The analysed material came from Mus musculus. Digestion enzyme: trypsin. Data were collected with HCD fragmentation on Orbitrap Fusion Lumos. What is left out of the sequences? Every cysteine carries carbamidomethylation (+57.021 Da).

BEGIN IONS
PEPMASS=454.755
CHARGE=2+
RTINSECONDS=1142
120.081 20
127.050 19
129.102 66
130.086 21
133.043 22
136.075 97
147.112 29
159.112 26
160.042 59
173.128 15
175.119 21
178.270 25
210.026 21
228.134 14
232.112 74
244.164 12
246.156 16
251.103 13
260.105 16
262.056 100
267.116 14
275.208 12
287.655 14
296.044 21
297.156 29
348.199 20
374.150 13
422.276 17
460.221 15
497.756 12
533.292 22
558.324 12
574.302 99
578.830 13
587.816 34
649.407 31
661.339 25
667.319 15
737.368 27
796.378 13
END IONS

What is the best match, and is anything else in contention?
  CVNLFKK (98%)

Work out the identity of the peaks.
120.08 is F immonium, 129.10 is y_1-H2O, 130.09 is y_1-NH3, 133.04 is a_1, 147.11 is y_1, 232.11 is a_2, 260.11 is b_2, 275.21 is y_2, 374.15 is b_3, 422.28 is y_3, 649.41 is y_5

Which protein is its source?
Protein mono-ADP-ribosyltransferase PARP4 (Parp4, E9PYK3), residues 503 to 509.

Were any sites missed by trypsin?
1, namely after K6.

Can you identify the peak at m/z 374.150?
The ion b_3 gives the peak at m/z 374.150; it corresponds to the first 3 residues (CVN), charge 1+.